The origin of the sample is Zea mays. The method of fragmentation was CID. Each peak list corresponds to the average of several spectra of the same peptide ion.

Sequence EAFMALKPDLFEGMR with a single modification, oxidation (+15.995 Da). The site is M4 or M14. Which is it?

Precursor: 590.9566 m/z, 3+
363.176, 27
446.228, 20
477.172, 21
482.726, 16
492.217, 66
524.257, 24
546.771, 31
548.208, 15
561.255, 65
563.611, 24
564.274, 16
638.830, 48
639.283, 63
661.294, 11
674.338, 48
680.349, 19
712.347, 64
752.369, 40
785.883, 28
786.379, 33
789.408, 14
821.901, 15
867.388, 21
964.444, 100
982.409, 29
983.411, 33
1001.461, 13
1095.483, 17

The site of modification is M4; the peptide is EAFM[+15.9949]ALKPDLFEGMR. Agreement with y4 at 492.217, y5 at 639.283 and y8 at 964.444 is found for M4 but not for M14.

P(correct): 99%
Annotation: 363.176 = y3; 477.172 = b4-H2O; 482.726 = y8++; 492.217 = y4; 524.257 = y13+++; 546.771 = y9++; 548.208 = b5-H2O; 638.830 = y11++; 639.283 = y5; 661.294 = b6-H2O; 680.349 = y12-CH4SO++; 712.347 = y12++; 752.369 = y6; 785.883 = y13++; 786.379 = y13++ iso1; 867.388 = y7; 964.444 = y8; 1001.461 = b9-H2O